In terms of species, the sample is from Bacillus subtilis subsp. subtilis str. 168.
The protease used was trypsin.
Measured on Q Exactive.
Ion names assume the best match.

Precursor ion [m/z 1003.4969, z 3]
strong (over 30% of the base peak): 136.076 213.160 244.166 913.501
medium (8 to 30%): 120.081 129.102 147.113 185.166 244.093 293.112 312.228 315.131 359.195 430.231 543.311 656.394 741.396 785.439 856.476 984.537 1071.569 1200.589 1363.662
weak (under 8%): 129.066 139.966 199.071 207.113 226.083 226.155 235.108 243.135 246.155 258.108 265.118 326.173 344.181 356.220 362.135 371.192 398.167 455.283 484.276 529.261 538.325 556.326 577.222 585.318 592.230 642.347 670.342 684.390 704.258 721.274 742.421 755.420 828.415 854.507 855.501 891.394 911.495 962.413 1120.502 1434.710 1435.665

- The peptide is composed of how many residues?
  Its length is 30 residues.

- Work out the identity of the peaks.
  {"y2": 244.166, "y9": 913.501, "Imm-Y": 136.076, "b2": 213.160, "y11": 1071.569, "y10": 984.537, "a2": 185.166, "y13": 1363.662, "internal YE": 293.112, "y3": 359.195, "b3": 312.228, "y4": 430.231, "Imm-F": 120.081, "internal EN": 244.093, "y12": 1200.589, "y1-18": 129.102, "y6": 656.394, "y5": 543.311, "y7": 785.439, "y8": 856.476, "y1": 147.113, "internal NEA": 315.131, "y2-18": 226.155, "b7": 684.390, "internal AY": 235.108, "internal AY-28": 207.113, "internal EN-18": 226.083, "internal YE-28": 265.118, "internal GAE": 258.108, "b4": 455.283, "internal VE(me)": 243.135, "b5-18": 538.325, "internal GAEI": 371.192, "internal LVE(me)": 356.220, "y14": 1434.710, "b9": 854.507, "b5": 556.326, "internal VE(me)T": 344.181, "internal GA": 129.066, "internal VE(me)T-18": 326.173}

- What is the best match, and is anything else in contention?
  VLVE(me)TGAGLGSGFENEAYESAGAEIIADPK (confidence 0.90)